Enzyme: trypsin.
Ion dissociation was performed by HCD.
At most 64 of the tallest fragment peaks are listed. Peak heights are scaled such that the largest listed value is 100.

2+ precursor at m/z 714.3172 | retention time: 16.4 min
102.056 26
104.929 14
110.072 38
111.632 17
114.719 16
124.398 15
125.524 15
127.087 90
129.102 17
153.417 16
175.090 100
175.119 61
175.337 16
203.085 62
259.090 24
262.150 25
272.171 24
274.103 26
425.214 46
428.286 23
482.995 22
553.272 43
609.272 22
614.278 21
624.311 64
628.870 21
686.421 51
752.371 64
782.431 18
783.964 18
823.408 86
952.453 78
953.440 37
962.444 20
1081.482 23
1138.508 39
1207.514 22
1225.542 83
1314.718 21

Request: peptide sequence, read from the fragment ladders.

The neutral mass calculated from the precursor m/z 714.3172 and charge 2+ is 1426.620 Da.

y ions in order from the C-terminus, measured from water plus a proton (19.018):
y1 175.119: +156.101 = R
y2 262.150: +87.031 = S
y3 425.214: +163.064 = Y
y4 553.272: +128.058 = Q
y5 624.311: +71.039 = A
y6 752.371: +128.060 = Q
y7 823.408: +71.037 = A
y8 952.453: +129.045 = E
y9 1081.482: +129.029 = E
y10 1138.508: +57.026 = G
y11 1225.542: +87.034 = S
End of the y ladder to MH+: 202.09 = a gap that fits A + M, or T + T (order open)

Combined: <202.09>SGEEAQAQYSR. These steps give only the mass of each gap.

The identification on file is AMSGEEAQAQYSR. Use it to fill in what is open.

202.09 = AM (calculated 202.078)
The peptide's calculated mass is 1426.615 Da.

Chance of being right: 0.99
Marked peaks:
a2	175.09
y7	823.41
y11	1225.54
y8	952.45
y5	624.31
y6	752.37
b2	203.09
y1	175.12
y3	425.21
y4	553.27
y10	1138.51
int SGE	274.10
imm. E	102.06
y2	262.15
int EE	259.09
y9	1081.48
y11-H2O	1207.51